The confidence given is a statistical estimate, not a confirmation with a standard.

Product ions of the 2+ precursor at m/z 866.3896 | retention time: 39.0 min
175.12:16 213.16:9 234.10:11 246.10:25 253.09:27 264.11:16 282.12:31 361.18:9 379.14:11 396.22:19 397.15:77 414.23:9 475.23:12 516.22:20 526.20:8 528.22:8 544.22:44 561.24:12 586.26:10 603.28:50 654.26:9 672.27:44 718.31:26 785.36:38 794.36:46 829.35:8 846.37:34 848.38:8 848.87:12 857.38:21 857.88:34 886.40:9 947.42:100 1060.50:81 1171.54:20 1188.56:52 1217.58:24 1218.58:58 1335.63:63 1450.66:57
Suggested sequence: GSHDFQLTQDQNGER (0.99)
Modifications: none; Explained intensity: 83%; Bonds covered: 12 of 14; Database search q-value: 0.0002; Taxon: Segatella baroniae; Neutral mass: 1730.765 Da
Marked peaks: {"175.12": "y1", "361.18": "y3", "475.23": "y4", "603.28": "y5", "718.31": "y6", "846.37": "y7", "947.42": "y8", "1060.50": "y9", "1188.56": "y10", "1335.63": "y11", "1450.66": "y12", "794.36": "y13++", "282.12": "b3", "397.15": "b4", "544.22": "b5", "672.27": "b6", "785.36": "b7", "886.40": "b8", "586.26": "y5-NH3", "1171.54": "y10-NH3", "264.11": "b3-H2O", "379.14": "b4-H2O", "526.20": "b5-H2O", "654.26": "b6-H2O", "516.22": "a5", "857.38": "prec-H2O++", "857.88": "prec-NH3++", "253.09": "int. HD", "528.22": "int. HDFQ"}

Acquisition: The sample derives from Segatella baroniae B14. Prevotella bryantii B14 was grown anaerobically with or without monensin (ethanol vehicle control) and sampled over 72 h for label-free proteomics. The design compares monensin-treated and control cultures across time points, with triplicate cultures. Sample conditions: strain: B14; material: cells; medium: M2-B. The peptides result from digestion with trypsin. Instrument: Q Exactive HF, HCD.